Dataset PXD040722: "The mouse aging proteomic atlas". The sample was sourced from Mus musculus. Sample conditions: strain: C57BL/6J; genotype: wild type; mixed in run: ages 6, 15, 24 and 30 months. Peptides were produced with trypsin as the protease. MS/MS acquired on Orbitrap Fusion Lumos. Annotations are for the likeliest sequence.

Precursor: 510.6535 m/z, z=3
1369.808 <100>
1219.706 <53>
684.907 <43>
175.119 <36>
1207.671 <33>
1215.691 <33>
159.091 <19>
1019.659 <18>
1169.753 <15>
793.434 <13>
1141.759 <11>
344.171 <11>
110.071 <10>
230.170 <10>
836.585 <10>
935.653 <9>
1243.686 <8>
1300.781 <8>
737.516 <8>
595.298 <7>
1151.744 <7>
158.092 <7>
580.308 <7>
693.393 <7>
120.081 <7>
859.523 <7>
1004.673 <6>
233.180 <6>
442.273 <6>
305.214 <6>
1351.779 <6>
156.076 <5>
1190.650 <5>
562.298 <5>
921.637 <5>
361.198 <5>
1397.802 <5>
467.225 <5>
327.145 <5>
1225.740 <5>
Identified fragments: y1 = 175.119, y2 = 361.198, y4 = 595.298, y6 = 793.434, b1 = 737.516, b2 = 836.585, b3 = 935.653, b5 = 1169.753, y1-NH3 = 158.092, y2-NH3 = 344.171, b4-H2O = 1004.673, b5-H2O = 1151.744, a5 = 1141.759, Imm-F = 120.081, Imm-W = 159.091, tag ion = 305.214
Shortlist:
#1 (tmtpro)-K(tmtpro)VVSFWR (0.99)
Molecular formula: C61[13C]14H118N14[15N]4O15
Monoisotopic mass: 1528.9375 Da
Matched intensity: 31%
Residues the ladder does not order: S4-F5